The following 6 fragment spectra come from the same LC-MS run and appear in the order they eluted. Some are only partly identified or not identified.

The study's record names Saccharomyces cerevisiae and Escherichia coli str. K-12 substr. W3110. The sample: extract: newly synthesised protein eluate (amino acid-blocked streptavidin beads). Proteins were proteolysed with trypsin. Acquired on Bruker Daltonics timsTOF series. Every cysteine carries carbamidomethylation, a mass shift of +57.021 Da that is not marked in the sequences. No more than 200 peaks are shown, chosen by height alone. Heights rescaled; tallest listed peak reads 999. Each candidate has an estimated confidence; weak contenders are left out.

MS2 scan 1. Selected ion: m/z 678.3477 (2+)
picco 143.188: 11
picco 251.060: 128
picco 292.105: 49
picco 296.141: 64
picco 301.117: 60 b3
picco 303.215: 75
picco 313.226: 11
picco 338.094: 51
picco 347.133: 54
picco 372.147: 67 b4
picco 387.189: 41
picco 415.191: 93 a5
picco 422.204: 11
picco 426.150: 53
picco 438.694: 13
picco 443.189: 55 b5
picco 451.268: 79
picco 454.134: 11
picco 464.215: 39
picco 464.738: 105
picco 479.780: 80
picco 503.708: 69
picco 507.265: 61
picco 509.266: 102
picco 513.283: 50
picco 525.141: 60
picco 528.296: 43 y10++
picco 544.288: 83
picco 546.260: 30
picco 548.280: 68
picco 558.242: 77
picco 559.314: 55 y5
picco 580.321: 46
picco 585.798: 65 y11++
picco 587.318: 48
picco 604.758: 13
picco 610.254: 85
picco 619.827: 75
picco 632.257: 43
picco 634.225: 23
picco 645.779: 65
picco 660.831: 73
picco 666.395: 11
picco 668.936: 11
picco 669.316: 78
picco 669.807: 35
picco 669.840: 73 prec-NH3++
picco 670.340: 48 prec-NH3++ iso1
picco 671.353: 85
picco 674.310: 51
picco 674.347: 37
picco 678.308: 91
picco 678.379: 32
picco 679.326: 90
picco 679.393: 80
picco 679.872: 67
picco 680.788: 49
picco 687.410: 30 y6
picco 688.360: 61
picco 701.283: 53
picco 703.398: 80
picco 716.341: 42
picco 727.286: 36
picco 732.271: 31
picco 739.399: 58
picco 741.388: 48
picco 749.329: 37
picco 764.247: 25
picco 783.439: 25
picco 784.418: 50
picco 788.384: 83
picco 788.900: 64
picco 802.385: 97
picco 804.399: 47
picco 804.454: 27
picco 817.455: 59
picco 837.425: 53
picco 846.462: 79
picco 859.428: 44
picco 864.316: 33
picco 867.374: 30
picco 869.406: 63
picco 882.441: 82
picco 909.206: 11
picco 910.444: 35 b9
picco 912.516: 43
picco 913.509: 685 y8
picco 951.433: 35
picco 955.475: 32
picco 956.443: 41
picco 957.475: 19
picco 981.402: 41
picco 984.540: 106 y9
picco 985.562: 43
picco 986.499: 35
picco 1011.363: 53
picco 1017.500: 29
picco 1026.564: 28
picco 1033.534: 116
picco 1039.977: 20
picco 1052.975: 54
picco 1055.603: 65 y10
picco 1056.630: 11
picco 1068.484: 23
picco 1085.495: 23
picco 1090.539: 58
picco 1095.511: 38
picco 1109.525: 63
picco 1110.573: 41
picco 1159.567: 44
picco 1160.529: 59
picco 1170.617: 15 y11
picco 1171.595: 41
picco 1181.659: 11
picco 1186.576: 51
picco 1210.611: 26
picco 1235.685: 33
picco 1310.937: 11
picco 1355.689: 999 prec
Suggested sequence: GQDAAPEKLGVDR (secure)
Error: -2.4 ppm; Intensity explained: 33%; Peptide ends: one end was not made by the enzyme

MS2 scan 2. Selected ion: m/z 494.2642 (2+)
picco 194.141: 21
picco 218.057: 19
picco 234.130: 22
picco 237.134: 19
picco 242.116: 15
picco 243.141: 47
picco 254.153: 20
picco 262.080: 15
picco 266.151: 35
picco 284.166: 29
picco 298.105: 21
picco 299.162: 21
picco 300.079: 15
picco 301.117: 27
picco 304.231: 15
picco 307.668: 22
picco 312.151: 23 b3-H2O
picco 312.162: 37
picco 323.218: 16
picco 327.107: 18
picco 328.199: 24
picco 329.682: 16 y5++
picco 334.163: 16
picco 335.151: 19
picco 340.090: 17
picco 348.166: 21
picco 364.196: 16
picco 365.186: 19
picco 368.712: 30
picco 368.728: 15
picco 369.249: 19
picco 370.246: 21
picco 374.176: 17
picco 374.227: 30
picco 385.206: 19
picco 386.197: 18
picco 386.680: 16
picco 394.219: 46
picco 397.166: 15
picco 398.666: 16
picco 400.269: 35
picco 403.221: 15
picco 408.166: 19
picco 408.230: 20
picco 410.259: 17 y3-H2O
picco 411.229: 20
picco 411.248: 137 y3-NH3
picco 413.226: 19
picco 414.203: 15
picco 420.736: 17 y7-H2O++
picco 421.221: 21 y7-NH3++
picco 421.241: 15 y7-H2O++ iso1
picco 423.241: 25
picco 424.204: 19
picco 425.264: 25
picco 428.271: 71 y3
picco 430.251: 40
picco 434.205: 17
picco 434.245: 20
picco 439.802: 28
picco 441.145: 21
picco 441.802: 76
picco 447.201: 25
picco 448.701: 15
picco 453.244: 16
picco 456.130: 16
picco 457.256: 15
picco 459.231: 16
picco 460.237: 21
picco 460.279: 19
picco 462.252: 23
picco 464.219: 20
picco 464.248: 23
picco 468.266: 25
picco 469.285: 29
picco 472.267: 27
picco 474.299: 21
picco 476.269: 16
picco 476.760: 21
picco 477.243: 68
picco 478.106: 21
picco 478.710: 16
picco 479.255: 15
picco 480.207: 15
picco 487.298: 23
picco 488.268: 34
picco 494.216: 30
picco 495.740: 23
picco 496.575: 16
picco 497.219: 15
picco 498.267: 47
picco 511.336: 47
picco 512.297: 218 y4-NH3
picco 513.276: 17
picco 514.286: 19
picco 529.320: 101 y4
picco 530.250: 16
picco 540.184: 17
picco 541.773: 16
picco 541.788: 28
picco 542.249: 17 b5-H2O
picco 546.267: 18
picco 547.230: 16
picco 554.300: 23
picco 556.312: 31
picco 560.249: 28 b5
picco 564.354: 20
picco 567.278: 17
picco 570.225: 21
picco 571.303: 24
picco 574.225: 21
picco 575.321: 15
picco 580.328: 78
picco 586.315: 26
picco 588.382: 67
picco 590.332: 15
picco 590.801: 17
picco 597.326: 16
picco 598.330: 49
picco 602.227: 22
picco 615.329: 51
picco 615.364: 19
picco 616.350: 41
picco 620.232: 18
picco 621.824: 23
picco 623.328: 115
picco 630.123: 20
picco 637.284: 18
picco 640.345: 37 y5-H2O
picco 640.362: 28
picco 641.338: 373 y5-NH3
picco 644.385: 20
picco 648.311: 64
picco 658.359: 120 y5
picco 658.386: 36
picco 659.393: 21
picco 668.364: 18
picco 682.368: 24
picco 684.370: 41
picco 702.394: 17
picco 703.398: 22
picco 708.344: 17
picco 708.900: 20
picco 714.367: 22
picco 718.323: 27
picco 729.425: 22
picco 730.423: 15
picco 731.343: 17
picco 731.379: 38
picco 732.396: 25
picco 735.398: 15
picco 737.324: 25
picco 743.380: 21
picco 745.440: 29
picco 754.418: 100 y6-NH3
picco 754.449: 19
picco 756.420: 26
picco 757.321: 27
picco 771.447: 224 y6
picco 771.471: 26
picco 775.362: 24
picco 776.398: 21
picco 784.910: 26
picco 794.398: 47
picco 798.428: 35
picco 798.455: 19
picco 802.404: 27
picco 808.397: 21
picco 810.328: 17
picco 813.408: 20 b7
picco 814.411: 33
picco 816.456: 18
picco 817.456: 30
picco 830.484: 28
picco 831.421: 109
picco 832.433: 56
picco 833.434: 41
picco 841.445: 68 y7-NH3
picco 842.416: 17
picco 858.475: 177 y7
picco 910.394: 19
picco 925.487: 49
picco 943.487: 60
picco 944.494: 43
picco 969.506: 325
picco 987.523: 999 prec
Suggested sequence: ESLETPRR (secure)
Error: -0.7 ppm; Intensity explained: 38%; Peptide ends: one end was not made by the enzyme

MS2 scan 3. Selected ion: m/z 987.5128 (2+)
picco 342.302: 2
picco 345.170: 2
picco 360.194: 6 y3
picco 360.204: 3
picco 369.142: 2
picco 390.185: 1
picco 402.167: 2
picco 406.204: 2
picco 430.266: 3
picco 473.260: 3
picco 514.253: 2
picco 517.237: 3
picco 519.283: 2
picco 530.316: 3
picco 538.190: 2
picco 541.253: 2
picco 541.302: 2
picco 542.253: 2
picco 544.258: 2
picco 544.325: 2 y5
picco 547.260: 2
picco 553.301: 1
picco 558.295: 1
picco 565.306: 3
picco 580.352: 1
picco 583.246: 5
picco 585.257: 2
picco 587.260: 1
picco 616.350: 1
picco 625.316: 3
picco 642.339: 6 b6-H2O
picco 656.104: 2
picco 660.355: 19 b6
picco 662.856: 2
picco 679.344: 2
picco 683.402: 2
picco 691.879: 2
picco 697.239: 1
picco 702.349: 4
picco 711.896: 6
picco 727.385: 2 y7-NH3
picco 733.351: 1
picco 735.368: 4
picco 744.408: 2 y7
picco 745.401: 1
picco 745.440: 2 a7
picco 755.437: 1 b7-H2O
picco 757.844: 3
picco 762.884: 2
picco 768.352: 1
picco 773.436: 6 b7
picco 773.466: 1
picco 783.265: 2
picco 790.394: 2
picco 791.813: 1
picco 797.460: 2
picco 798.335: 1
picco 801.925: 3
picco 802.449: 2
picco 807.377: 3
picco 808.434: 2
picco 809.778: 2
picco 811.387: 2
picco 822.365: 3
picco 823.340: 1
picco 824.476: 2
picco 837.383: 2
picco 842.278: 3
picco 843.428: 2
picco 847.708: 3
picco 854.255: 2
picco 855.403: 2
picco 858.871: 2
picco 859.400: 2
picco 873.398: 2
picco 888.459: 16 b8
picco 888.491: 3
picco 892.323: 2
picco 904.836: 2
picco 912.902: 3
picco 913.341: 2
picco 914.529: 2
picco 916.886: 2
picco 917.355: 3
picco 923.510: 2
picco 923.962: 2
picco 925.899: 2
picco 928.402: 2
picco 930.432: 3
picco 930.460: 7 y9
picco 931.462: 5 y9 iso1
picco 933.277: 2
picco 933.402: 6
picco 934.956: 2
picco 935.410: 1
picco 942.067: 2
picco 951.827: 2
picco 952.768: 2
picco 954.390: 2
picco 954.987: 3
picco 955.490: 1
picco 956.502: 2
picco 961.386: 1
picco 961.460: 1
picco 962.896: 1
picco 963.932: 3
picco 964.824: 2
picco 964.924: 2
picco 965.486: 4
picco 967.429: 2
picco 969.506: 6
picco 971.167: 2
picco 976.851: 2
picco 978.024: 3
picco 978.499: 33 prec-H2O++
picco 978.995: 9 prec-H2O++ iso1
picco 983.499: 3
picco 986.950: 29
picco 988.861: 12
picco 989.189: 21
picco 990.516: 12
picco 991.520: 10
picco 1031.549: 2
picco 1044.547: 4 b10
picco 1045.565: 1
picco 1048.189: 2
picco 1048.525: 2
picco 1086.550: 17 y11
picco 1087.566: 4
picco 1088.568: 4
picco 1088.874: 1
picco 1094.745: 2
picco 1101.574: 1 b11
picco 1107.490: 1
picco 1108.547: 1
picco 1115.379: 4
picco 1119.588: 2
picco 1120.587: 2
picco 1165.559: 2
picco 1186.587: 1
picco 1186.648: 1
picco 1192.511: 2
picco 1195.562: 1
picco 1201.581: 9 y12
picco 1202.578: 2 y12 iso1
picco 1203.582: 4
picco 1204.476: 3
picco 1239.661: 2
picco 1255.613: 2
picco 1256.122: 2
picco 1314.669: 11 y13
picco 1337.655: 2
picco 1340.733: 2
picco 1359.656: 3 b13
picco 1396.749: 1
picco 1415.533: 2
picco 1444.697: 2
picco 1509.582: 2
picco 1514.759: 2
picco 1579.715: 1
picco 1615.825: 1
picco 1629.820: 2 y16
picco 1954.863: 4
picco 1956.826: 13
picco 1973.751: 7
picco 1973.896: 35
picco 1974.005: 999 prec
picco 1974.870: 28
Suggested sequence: KDTTTIIDGVGEEAAIQGR (uncertain)

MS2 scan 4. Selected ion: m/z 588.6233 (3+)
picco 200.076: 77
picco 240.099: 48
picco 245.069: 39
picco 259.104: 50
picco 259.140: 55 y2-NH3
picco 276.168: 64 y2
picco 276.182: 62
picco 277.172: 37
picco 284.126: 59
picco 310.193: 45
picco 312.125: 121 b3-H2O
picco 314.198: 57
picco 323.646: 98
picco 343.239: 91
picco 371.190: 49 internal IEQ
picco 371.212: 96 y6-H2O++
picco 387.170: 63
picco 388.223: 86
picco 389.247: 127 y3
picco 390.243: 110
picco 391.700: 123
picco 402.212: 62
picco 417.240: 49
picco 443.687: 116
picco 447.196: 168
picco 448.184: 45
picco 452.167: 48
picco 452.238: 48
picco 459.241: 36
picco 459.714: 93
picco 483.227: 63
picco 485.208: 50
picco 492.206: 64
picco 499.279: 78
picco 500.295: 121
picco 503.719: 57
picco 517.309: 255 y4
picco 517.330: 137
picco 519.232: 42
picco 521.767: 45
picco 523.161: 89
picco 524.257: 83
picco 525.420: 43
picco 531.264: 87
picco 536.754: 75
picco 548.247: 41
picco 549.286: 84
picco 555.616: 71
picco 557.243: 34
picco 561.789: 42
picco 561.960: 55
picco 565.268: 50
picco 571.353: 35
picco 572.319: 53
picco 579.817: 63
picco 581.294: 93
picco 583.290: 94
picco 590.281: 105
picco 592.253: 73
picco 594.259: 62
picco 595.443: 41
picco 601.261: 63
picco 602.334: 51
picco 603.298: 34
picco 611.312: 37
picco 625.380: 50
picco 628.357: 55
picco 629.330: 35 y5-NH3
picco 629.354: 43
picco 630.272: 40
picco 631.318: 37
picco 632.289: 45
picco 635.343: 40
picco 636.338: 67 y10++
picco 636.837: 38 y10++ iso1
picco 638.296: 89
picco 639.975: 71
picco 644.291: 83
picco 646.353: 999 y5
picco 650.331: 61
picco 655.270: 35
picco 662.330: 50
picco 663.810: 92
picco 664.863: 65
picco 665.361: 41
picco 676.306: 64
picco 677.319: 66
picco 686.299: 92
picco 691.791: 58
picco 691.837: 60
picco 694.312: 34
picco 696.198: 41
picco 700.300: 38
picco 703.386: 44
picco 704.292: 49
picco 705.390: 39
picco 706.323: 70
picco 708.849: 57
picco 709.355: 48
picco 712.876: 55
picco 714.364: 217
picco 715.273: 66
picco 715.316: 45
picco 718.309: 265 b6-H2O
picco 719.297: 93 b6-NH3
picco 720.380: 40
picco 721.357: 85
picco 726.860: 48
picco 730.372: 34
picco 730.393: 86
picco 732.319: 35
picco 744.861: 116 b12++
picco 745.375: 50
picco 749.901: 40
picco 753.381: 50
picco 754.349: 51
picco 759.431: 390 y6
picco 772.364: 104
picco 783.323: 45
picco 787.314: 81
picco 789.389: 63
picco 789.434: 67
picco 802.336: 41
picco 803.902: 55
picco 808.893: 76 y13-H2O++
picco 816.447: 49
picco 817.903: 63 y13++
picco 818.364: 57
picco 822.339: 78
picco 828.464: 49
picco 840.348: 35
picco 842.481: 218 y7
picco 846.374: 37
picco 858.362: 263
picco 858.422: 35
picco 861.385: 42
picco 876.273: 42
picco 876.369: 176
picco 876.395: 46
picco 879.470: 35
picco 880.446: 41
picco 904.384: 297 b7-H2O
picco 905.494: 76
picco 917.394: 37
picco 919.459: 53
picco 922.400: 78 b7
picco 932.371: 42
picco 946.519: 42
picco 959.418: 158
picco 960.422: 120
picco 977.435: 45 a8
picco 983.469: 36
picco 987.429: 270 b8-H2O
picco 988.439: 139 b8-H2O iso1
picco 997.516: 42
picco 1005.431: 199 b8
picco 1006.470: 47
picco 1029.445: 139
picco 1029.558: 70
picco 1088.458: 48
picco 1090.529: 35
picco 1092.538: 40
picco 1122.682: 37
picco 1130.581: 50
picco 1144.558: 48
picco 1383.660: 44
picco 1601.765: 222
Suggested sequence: EAEYKDWT[Dehydrated]IEQITR (probable)
Error: -2.6 ppm; Intensity explained: 31%

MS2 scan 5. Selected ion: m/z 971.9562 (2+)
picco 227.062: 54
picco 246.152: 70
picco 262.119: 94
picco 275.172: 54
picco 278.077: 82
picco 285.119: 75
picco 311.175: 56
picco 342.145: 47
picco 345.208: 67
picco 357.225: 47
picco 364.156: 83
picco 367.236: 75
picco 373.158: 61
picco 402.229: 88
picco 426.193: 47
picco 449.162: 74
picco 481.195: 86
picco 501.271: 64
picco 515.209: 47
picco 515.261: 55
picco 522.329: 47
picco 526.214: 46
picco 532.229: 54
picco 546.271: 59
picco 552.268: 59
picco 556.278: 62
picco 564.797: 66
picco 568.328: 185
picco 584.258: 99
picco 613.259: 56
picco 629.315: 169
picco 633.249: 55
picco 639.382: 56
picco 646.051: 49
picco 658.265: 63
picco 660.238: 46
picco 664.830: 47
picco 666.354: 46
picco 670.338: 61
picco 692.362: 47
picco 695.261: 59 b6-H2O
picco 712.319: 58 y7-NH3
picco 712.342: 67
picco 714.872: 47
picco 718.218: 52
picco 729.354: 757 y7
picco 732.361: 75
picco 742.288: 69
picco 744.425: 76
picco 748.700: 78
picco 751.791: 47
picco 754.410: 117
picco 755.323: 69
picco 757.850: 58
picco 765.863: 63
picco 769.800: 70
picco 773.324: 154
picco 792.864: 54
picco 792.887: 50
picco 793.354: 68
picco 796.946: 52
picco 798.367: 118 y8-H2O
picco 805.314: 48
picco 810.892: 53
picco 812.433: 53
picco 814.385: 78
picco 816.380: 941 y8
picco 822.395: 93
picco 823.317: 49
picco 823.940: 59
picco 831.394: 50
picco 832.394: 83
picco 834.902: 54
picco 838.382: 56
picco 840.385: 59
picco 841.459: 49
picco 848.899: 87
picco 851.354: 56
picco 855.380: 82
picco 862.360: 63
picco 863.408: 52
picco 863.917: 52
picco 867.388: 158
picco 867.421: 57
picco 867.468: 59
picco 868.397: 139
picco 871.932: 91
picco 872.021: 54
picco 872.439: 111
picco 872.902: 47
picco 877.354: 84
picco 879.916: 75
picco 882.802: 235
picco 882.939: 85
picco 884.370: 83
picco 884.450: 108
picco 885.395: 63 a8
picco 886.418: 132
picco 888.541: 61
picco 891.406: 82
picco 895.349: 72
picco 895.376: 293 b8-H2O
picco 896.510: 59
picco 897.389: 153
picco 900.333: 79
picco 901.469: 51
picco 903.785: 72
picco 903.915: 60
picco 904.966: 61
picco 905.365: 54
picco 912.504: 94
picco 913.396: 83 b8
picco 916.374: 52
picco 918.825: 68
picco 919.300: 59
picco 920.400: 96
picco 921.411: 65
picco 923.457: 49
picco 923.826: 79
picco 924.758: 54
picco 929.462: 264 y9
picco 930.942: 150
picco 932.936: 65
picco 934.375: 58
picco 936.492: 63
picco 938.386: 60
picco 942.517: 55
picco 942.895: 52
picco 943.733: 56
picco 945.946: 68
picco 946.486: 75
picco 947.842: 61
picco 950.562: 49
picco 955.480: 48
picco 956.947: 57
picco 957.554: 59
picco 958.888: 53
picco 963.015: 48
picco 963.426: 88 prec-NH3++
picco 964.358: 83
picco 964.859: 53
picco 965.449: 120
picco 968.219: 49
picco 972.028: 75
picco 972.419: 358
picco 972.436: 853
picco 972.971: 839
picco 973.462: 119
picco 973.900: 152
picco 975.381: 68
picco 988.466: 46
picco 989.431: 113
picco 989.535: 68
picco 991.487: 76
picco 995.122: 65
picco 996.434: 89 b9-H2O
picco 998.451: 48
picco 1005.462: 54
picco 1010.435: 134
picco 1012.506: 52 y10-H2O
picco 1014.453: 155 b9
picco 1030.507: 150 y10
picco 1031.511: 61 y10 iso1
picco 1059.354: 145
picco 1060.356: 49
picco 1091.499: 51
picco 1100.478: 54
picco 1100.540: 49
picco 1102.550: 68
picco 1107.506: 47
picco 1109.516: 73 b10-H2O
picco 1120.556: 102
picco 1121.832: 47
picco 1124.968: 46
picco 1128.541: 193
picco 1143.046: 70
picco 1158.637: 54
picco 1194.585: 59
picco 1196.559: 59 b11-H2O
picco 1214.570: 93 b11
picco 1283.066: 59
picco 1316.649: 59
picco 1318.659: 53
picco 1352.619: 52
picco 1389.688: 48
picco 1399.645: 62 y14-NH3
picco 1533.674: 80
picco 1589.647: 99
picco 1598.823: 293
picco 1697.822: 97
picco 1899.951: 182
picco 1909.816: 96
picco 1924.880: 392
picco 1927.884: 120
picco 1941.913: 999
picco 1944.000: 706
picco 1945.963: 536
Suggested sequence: YTFDGETVTLSPSQGVNQ (uncertain)

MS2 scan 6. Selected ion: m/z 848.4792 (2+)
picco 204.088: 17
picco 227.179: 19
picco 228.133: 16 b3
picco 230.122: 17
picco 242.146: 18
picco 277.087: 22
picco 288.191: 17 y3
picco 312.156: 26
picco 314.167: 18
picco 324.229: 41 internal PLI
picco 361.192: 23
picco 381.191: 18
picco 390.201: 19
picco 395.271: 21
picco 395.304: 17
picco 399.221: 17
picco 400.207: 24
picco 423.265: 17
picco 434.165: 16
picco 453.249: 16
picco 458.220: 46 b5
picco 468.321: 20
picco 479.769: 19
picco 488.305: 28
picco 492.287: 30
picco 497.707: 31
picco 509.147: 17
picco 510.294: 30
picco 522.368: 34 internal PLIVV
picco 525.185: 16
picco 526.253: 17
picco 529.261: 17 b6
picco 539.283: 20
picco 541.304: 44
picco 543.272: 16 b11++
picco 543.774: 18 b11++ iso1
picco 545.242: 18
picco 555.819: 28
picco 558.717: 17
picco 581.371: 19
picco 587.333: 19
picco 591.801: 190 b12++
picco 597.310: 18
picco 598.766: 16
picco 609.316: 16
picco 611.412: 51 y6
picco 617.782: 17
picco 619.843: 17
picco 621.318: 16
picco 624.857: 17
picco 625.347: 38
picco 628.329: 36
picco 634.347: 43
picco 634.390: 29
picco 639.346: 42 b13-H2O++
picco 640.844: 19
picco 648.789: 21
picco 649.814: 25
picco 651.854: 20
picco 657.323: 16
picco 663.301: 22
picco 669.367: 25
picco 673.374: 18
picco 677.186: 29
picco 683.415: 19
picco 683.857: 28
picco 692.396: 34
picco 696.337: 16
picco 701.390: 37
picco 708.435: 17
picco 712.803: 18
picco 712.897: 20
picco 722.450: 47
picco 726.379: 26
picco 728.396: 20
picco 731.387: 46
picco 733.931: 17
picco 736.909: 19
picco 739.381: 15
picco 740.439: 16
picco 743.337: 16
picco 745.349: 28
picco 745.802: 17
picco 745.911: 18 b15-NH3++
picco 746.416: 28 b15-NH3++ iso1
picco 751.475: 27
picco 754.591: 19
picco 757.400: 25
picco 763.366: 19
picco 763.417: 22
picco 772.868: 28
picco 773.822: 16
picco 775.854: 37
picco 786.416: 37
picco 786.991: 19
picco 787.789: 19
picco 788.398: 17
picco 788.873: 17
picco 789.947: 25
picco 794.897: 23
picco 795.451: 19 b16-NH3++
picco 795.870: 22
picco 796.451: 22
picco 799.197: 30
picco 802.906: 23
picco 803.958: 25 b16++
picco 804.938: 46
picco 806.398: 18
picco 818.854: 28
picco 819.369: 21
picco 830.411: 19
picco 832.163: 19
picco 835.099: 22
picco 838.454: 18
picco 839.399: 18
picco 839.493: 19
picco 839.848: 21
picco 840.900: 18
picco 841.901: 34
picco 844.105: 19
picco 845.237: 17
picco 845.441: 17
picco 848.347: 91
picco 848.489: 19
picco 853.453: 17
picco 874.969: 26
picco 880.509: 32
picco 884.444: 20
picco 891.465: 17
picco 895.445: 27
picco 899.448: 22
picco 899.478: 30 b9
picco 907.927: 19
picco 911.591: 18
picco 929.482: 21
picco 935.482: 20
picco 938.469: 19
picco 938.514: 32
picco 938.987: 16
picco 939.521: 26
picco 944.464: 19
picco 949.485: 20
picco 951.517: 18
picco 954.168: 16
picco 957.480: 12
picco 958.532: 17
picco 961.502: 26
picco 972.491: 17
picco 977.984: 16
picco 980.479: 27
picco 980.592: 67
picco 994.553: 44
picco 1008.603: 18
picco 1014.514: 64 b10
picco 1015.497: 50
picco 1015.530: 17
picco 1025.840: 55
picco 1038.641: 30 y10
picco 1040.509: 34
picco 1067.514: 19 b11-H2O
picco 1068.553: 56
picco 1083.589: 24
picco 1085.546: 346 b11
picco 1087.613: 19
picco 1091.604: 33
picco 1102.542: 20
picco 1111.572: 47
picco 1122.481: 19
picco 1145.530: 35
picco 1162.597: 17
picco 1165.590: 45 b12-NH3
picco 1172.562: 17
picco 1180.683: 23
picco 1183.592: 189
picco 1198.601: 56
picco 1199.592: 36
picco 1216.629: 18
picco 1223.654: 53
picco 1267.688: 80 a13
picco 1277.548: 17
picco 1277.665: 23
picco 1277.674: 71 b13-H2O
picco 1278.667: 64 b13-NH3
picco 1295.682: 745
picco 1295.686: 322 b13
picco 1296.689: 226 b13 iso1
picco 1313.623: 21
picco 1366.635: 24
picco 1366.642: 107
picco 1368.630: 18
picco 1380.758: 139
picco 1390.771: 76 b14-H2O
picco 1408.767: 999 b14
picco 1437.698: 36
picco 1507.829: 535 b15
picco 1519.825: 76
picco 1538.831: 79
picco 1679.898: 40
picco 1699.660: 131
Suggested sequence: GAVETAEKLDAPLIVVA (secure)
Error: -0.9 ppm; Intensity explained: 39%; Peptide ends: one end was not made by the enzyme